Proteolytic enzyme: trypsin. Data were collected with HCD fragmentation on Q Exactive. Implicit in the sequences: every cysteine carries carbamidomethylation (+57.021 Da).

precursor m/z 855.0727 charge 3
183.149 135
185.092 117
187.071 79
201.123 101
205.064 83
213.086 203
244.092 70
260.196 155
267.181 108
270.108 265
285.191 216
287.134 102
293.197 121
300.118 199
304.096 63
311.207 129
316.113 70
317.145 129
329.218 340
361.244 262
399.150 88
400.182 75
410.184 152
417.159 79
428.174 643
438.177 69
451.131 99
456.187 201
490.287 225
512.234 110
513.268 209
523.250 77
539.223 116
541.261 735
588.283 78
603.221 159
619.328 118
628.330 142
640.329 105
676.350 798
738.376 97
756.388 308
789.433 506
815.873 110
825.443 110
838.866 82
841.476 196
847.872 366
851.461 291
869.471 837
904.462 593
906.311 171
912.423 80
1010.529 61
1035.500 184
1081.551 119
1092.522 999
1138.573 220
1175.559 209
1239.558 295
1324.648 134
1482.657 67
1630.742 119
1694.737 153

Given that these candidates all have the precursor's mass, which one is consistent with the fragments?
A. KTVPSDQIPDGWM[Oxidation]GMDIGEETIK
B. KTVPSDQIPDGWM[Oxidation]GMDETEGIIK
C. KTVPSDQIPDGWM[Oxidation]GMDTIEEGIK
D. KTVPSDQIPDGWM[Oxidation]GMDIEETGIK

The answer is KTVPSDQIPDGWM[Oxidation]GMDIGEETIK, option A. A count of matched b and y ions gives 20 for A, 16 for B, 16 for C and 17 for D.

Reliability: 99%
Annotated peaks:
1092.522 y10
869.471 b8
676.350 y6
541.261 internal-PSDQI
428.174 internal-PSDQ
904.462 y8
789.433 y7
847.872 y15^2
329.218 b3
756.388 b7
1239.558 y11
851.461 b8-18
270.108 internal-PDG
361.244 y3
490.287 y4
1138.573 b11
1175.559 y11-64
213.086 internal-PD
456.187 internal-PDGW
300.118 internal-PSD
841.476 a8
1035.500 y9
603.221 internal-PDGWM[Oxidation]
260.196 y2
1694.737 y15
628.330 b6
1324.648 b12
311.207 b3-18
1081.551 b10
1630.742 y15-64
619.328 y5
185.092 internal-PS
815.873 y15-64^2
201.123 internal-TV
451.131 internal-M[Oxidation]GMD
738.376 b7-18
205.064 internal-M[Oxidation]G
838.866 y15-18^2
417.159 internal-GEET
187.071 internal-GE
316.113 internal-GEE
244.092 internal-DQ
1482.657 y13
304.096 internal-GMD